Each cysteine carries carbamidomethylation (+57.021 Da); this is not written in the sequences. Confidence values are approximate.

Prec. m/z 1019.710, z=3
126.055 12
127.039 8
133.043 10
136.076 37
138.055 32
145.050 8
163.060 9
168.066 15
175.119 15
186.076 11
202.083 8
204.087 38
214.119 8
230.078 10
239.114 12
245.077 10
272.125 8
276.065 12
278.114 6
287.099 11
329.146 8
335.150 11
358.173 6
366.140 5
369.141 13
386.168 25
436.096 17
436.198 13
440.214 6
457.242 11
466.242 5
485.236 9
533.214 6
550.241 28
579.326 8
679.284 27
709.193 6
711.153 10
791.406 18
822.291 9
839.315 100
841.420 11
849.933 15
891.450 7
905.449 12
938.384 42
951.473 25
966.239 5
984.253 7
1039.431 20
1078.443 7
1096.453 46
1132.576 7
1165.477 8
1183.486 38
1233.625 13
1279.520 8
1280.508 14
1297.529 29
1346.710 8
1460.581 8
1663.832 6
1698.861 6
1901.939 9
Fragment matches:
- immonium C(cam), 133.043
- immonium Y, 136.076
- y_1, 175.119
- int(NS), 202.083
- b_2, 214.119
- int(ND), 230.078
- int(DE), 245.077
- int(DGV), 272.125
- int(CD), 276.065
- int(YN), 278.114
- int(NDG), 287.099
- b_3, 329.146
- y_2, 335.150
- a_4, 358.173
- b_4-NH3, 369.141
- b_4, 386.168
- int(CDC), 436.096
- y_3, 436.198
- a_5, 457.242
- b_5, 485.236
- y_4-NH3, 533.214
- y_4, 550.241
- y_5, 679.284
- y_6-NH3, 822.291
- y_6, 839.315
- y_7, 938.384
- y_8, 1039.431
- y_9-H2O, 1078.443
- y_9, 1096.453
- y_10-H2O, 1165.477
- y_10, 1183.486
- y_11-H2O, 1279.520
- y_11-NH3, 1280.508
- y_11, 1297.529
- y_12, 1460.581
Putative peptide: VNDGVCDCCDGTDEYNSGTVCENTCR
How sure: almost certain, 99%
Mods: only the fixed ones; Share of listed intensity explained: 65%; Bond coverage: 16 of 25; Protein: Glucosidase 2 subunit beta (Prkcsh, O08795); Residues: 92-117; Protein's organism: Mus musculus

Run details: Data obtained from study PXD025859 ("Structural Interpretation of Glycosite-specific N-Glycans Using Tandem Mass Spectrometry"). Sample conditions: organism: Mus musculus; material: brain; treatment: hexosaminidase. The digestion used trypsin. Recorded with HCD fragmentation (instrument: Orbitrap Fusion Lumos).